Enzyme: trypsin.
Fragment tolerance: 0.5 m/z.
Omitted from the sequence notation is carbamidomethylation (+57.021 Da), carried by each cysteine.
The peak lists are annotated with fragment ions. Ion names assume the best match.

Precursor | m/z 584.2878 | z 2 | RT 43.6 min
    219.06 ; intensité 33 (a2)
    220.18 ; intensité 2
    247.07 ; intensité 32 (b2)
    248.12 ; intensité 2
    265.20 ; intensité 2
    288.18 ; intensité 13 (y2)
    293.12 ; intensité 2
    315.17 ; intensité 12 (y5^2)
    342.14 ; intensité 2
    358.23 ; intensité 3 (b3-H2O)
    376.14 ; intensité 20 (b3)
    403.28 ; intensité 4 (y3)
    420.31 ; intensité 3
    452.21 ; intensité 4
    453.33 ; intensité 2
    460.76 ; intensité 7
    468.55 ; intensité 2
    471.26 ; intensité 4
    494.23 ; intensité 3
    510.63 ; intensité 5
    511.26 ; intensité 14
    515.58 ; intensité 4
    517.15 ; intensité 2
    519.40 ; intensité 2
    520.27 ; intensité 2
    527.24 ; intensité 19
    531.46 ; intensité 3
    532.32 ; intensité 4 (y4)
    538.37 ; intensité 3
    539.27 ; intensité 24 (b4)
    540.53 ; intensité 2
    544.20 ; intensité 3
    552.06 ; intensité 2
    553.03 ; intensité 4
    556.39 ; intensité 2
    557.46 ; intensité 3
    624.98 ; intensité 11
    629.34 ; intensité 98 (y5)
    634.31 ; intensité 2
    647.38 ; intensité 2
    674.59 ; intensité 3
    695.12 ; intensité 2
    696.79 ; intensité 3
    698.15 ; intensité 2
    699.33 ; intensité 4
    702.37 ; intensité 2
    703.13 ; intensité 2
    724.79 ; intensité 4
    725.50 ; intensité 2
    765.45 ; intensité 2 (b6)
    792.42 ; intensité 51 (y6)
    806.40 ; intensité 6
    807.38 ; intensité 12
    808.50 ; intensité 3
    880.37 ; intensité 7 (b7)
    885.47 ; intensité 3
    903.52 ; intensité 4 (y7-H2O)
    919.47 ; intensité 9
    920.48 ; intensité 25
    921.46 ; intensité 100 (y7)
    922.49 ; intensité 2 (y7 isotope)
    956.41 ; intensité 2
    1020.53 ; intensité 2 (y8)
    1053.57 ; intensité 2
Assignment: FVEYPEDIR (confidence 99%)
Mods: none; Chemical formula: C54H78N12O17; Theoretical neutral mass: 1166.5608 Da; Mass error: +0.2 ppm; Explained intensity: 67%; Bond coverage: 7 of 8; Measured neutral mass: 1166.561 Da